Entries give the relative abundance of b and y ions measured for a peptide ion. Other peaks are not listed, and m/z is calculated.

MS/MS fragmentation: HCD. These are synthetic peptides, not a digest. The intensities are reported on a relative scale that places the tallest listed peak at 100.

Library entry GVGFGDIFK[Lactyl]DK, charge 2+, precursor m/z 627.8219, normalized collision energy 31
147.113,"38" y(1)
157.097,"85" b(2)
214.119,"47" b(3)
262.140,"20" y(2)
361.187,"21" b(4)
418.208,"1" b(5)
462.256,"38" y(3)
533.235,"1" b(6)
609.324,"49" y(4)
646.320,"5" b(7)
722.408,"31" y(5)
793.388,"2" b(8)
837.435,"20" y(6)
894.457,"100" y(7)
1041.525,"18" y(8)
1098.547,"51" y(9)

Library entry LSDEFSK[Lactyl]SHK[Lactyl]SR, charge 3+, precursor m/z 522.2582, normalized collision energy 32
175.119,"100" y(1)
201.123,"19" b(2)
262.151,"8" y(2)
300.167,"4" y(4)^2
316.150,"4" b(3)
343.683,"1" y(5)^2
440.208,"2" b(7)^2
443.741,"3" y(6)^2
445.193,"1" b(4)
462.267,"8" y(3)
487.257,"13" y(7)^2
560.791,"14" y(8)^2
599.326,"18" y(4)
625.312,"15" y(9)^2
679.293,"1" b(6)
682.826,"22" y(10)^2
686.358,"22" y(5)
726.342,"31" y(11)^2
879.409,"1" b(7)
886.474,"6" y(6)
973.506,"19" y(7)
1103.500,"1" b(9)
1120.575,"5" y(8)

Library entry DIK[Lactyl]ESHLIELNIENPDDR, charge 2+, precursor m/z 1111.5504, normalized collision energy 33
175.119,"63" y(1)
229.118,"11" b(2)
290.146,"72" y(2)
429.234,"45" b(3)
502.226,"48" y(4)
558.277,"18" b(4)
616.269,"33" y(5)
645.309,"12" b(5)
745.311,"25" y(6)
782.368,"50" b(6)
789.400,"9" y(13)^2
858.395,"20" y(7)
895.452,"60" b(7)
972.438,"40" y(8)
1008.536,"31" b(8)
1054.037,"11" y(17)^2
1085.522,"51" y(9)
1137.579,"22" b(9)
1214.565,"93" y(10)
1250.663,"14" b(10)
1327.649,"100" y(11)
1364.706,"10" b(11)
1440.733,"76" y(12)
1577.792,"24" y(13)
1606.832,"9" b(13)
1664.824,"26" y(14)
1793.866,"15" y(15)

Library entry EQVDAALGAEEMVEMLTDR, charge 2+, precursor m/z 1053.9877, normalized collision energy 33
175.119,"38" y(1)
258.108,"47" b(2)
290.146,"4" y(2)
357.177,"10" b(3)
391.194,"11" y(3)
472.204,"3" b(4)
504.278,"9" y(4)
543.241,"5" b(5)
614.278,"8" b(6)
635.318,"20" y(5)
727.362,"2" b(7)
764.361,"15" y(6)
784.384,"1" b(8)
855.421,"1" b(9)
863.429,"10" y(7)
994.470,"18" y(8)
1113.506,"1" b(11)
1123.512,"20" y(9)
1252.555,"25" y(10)
1323.592,"23" y(11)
1380.613,"100" y(12)
1493.697,"45" y(13)
1564.734,"24" y(14)
1635.772,"11" y(15)
1750.799,"13" y(16)
1849.867,"4" y(17)

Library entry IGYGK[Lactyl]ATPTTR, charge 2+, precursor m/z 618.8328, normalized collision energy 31
171.113,"17" b(2)
175.119,"15" y(1)
276.167,"7" y(2)
334.176,"8" b(3)
377.214,"2" y(3)
391.198,"5" b(4)
423.738,"12" y(7)^2
452.248,"5" y(8)^2
474.267,"62" y(4)
533.780,"11" y(9)^2
562.291,"3" y(10)^2
575.315,"73" y(5)
591.314,"6" b(5)
646.352,"100" y(6)
763.398,"1" b(7)
846.468,"20" y(7)
860.451,"1" b(8)
903.489,"56" y(8)
1062.547,"1" b(10)
1066.553,"15" y(9)
1123.574,"25" y(10)

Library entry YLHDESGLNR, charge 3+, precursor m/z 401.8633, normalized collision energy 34
175.119,"43" y(1)
201.627,"3" y(3)^2
207.610,"2" b(3)^2
230.137,"1" y(4)^2
265.124,"6" b(4)^2
273.653,"1" y(5)^2
277.155,"1" b(2)
289.162,"100" y(2)
329.645,"1" b(5)^2
402.246,"48" y(3)
414.214,"21" b(3)
459.267,"93" y(4)
464.218,"34" y(8)^2
520.760,"2" y(9)^2
529.241,"18" b(4)
546.299,"44" y(5)
658.283,"7" b(5)
675.342,"24" y(6)
745.315,"1" b(6)
790.369,"58" y(7)
802.337,"5" b(7)
927.428,"2" y(8)

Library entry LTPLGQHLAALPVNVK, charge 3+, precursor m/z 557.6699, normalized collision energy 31
147.113,"57" y(1)
215.139,"60" b(2)
246.181,"8" y(2)
278.676,"16" y(5)^2
360.224,"15" y(3)
374.211,"3" b(7)^2
425.276,"1" b(4)
459.293,"4" y(4)
462.797,"1" y(9)^2
466.272,"5" b(9)^2
482.297,"1" b(5)
531.327,"20" y(10)^2
556.345,"98" y(5)
595.356,"9" y(11)^2
606.859,"7" b(12)^2
623.867,"20" y(12)^2
656.393,"4" b(13)^2
669.429,"13" y(6)
680.409,"34" y(13)^2
728.935,"100" y(14)^2
740.466,"23" y(7)
779.459,"6" y(15)^2
811.504,"60" y(8)
924.588,"15" y(9)
1002.573,"5" b(10)
1061.647,"10" y(10)
1115.657,"2" b(11)
1212.710,"1" b(12)